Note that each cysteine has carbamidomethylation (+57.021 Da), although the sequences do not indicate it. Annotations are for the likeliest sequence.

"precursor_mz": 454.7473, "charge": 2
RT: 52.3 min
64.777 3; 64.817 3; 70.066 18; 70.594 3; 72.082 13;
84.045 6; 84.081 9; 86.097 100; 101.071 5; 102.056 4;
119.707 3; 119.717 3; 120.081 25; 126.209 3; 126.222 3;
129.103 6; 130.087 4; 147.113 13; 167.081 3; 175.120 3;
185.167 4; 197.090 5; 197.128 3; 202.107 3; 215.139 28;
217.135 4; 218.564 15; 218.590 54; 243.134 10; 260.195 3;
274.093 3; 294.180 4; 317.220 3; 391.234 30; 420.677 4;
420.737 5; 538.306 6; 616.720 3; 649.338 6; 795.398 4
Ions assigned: 70.066 is immonium P; 84.045 is immonium E-H2O; 84.081 is immonium K-NH3; 86.097 is immonium L/I; 101.071 is immonium Q; 102.056 is immonium E; 120.081 is immonium F; 129.103 is y(1)-H2O; 130.087 is y(1)-NH3; 147.113 is y(1); 215.139 is a(2); 243.134 is b(2); 294.180 is y(2); 391.234 is y(3); 538.306 is y(4); 649.338 is y(5)-NH3; 795.398 is y(6)
Putative peptide: LEQFPFK - 0.99
Share of listed intensity explained: 65%
Species: Drosophila melanogaster

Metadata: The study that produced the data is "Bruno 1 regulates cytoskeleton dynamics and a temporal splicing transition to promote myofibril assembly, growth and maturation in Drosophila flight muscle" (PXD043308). This one is from Drosophila melanogaster. Sample conditions: material: flight muscle. Protease for the digest: trypsin. The fragmentation method was HCD, and the measurements were made on Q Exactive HF.